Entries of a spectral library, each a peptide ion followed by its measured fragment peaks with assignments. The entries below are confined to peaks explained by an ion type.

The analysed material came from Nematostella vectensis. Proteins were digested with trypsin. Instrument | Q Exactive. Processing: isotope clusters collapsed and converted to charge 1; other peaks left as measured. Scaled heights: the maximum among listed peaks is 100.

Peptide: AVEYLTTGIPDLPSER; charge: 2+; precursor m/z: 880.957
813.410 / 100 "y7", 601.331 / 57 "y5", 1185.611 / 45 "y11", 983.516 / 38 "y9", 1084.563 / 26 "y10", 488.246 / 25 "y4", 300.155 / 19 "b3", 171.113 / 18 "b2"
1298.696 / 15 "y12", 143.118 / 13 "a2", 463.218 / 11 "b4", 926.493 / 10 "y8", 175.119 / 7 "y1", 471.220 / 6 "y4-NH3", 817.405 / 6 "b8-H2O", 835.421 / 5 "b8"
293.113 / 5 "EY internal", 136.076 / 4 "immonium Y", 435.223 / 4 "a4", 796.388 / 3 "y7-NH3", 548.304 / 3 "a5", 229.118 / 3 "VE internal", 249.159 / 3 "YL-CO internal", 760.389 / 2 "b7-H2O"
388.186 / 2 "EYL-H2O internal", 576.305 / 2 "b5", 406.198 / 2 "EYL internal", 185.092 / 2 "PS internal", 265.117 / 2 "EY-CO internal", 930.490 / 2 "b9-H2O", 1461.766 / 2 "y13", 383.192 / 2 "GIPD internal"
392.181 / 1 "VEY internal", 677.348 / 1 "b6", 277.154 / 1 "YL internal", 272.161 / 1 "a3"
Reliability: 0.99

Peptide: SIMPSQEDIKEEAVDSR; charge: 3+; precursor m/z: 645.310
1602.756 / 100 "y14", 173.129 / 44 "a2", 262.151 / 36 "y2", 201.123 / 25 "b2", 867.391 / 13 "y15²⁺", 933.463 / 10 "y8", 753.369 / 9 "y13²⁺", 805.372 / 9 "y7"
793.357 / 7 "y14-NH3²⁺", 557.220 / 7 "PSQED internal", 792.877 / 6 "y14-H2O²⁺", 175.119 / 6 "y1", 1401.649 / 6 "y12-NH3", 547.281 / 5 "y5", 1759.827 / 4 "b16", 1046.552 / 4 "y9"
Reliability: 0.99

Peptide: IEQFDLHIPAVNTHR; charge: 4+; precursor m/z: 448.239
794.425 / 100 "y7", 527.269 / 37 "y4", 175.119 / 33 "y1", 215.139 / 31 "a2", 626.337 / 22 "y5", 413.224 / 12 "y3", 697.373 / 11 "y6", 225.123 / 11 "b2-H2O"
243.134 / 9 "b2"
Reliability: 0.99

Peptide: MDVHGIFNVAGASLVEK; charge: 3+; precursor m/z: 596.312
258.145 / 100 "y2-H2O", 703.398 / 68 "y7", 914.416 / 52 "b8", 774.434 / 45 "y8", 653.305 / 27 "b6", 1013.487 / 15 "b9", 228.134 / 13 "VAG internal", 800.376 / 13 "b7"
375.224 / 9 "y3", 540.226 / 9 "b5", 276.156 / 9 "y2", 646.381 / 8 "y6", 329.182 / 8 "GASL internal"
Reliability: 0.99